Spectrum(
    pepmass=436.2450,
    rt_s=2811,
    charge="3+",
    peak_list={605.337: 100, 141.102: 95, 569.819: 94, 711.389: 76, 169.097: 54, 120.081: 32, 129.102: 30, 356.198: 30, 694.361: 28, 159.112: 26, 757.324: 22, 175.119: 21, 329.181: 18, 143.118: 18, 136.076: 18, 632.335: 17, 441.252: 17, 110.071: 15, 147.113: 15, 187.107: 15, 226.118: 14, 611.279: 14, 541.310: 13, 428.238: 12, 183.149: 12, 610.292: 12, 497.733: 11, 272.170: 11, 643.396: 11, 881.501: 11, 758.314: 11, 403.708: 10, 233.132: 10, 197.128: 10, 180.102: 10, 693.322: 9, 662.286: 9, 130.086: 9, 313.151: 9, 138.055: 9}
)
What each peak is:
y1 +R	175.119
y2 +P	272.170
y6	711.389
y6^2	356.198
y8 +AV	881.501
y8^2	441.252
y10^2 +SI	541.310
y11^2 +G	569.819
y12^2 +A	605.337
b2 +PA	169.097
b3 +G	226.118
b4 +S	313.151
y6-17	694.361
a2	141.102
internal-VP	197.128
internal-AGSI	329.181
Match: PAGSIAVPGERPR
Chance of being right: 99%
Modifications: none; Elemental formula: C56H95N19O17; Explained intensity: 63%; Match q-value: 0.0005; From protein: NADH-ubiquinone oxidoreductase subunit (RL2085, Q1MHI6); Location: 108-120; Observed mass: 1305.713 Da

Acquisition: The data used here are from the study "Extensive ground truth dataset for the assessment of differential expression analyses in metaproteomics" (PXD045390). Proteins were proteolysed with trypsin. MS instrument: Orbitrap Exploris 480 | fragmentation: HCD.